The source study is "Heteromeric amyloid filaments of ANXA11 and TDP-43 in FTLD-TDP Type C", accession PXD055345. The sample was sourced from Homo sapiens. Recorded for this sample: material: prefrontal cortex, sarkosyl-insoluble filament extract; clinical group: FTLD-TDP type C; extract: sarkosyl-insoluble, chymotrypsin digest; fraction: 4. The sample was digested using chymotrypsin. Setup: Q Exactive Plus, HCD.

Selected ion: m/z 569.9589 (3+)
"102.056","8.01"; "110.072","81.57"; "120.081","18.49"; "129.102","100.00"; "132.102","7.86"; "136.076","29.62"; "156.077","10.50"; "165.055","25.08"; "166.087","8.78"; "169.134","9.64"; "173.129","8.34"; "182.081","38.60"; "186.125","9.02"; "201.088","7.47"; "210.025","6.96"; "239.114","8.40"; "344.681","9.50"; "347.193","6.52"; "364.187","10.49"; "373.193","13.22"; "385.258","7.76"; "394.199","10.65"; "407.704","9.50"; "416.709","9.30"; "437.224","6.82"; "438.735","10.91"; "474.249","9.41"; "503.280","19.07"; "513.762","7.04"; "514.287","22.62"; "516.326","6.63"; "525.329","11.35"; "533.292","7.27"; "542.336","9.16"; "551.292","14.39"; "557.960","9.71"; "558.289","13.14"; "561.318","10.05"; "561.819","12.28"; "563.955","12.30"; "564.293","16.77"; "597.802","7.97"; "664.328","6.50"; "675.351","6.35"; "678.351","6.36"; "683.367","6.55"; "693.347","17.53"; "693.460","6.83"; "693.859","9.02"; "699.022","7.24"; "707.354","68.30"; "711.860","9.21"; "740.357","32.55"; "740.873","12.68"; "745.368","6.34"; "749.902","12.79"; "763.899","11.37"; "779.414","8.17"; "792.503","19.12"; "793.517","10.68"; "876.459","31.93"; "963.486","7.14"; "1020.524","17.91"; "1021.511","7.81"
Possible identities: {"HTQLAHGSPTGRIEGF": 0.99}
Chemical formula: C74H114N24O23
Calculated mass: 1706.8489 Da
Share of listed intensity explained: 32%
Backbone bonds with an ion: 8 of 15
From protein: PDZ domain-containing protein GIPC1 (GIPC1, O14908)
Location: 61-76
Observed mass: 1706.855 Da
Residues the ladder does not order: H1-T2, Q3-A5, G11-G15
Peak assignments:
* 166.09 = y1 +F
* 678.35 = y6
* 779.41 = y7 +T
* 876.46 = y8 +P
* 438.74 = y8++
* 963.49 = y9 +S
* 1020.52 = y10 +G
* 239.11 = b2 +HT
* 551.29 = b5 +QLA
* 344.68 = b6++ +H
* 745.37 = b7 +G
* 373.19 = b7++
* 416.71 = b8++ +S
* 533.29 = b5-H2O
* 364.19 = b7-H2O++
* 407.70 = b8-H2O++
* 563.96 = p-H2O+++
* 102.06 = Imm-E
* 110.07 = Imm-H
* 120.08 = Imm-F
* 564.29 = p-H2O+++ M+1